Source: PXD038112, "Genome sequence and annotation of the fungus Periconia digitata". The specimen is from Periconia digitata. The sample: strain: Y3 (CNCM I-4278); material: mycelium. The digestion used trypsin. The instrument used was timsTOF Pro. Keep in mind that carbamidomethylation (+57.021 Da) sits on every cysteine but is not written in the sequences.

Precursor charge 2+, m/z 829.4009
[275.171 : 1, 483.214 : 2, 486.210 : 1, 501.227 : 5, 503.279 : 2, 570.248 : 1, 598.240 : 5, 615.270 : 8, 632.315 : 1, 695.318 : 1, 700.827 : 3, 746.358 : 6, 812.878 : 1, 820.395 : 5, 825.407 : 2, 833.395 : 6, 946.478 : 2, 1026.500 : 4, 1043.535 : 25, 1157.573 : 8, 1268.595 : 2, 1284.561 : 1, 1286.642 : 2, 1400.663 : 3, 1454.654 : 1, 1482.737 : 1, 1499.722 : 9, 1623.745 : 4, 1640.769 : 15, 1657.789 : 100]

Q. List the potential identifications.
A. ASVNENPLSNEEVQK
Estimated confidence: very high, 99%

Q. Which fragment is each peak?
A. y2 = 275.171; y4 = 503.279; y5 = 632.315; y6 = 746.358; y7 = 833.395; y8 = 946.478; y9 = 1043.535; y10 = 1157.573; y12 = 1400.663; y12++ = 700.827; y13 = 1499.722; b5 = 501.227; b6 = 615.270; b8 = 825.407; b12 = 1284.561; y9-NH3 = 1026.500; y11-H2O = 1268.595; b5-H2O = 483.214; b6-NH3 = 598.240; prec-H2O++ = 820.395; prec = 1657.789

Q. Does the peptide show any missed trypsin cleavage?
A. Zero missed sites.

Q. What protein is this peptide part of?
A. Phosphoketolase (PDIGIT_LOCUS8069, A0A9W4UGN9), residues 24 to 38.

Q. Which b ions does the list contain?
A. b5, b6, b8 and b12.